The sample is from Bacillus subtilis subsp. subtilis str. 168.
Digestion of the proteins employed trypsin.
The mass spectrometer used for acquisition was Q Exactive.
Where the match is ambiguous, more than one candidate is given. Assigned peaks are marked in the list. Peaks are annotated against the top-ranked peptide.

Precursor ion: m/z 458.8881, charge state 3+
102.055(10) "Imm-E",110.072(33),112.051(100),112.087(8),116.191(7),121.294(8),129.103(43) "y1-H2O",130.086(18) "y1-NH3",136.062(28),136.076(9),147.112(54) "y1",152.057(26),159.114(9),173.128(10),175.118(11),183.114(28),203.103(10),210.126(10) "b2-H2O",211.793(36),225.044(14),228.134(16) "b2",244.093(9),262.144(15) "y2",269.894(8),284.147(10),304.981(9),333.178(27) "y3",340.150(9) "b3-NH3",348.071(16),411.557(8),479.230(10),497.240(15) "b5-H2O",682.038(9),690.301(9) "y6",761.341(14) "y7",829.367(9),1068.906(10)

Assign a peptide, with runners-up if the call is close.
QVEASVANNEADK
Confidence in the match: 99%
Other contenders: none

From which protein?
Small ribosomal subunit protein bS20 (rpsT, P21477), residues 34 to 46.

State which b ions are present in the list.
b2.

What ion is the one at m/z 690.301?
The ion observed at m/z 690.301 is y6. It represents the last 6 residues (NNEADK), charge 1+.

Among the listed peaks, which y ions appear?
y1, y2, y3, y6 and y7.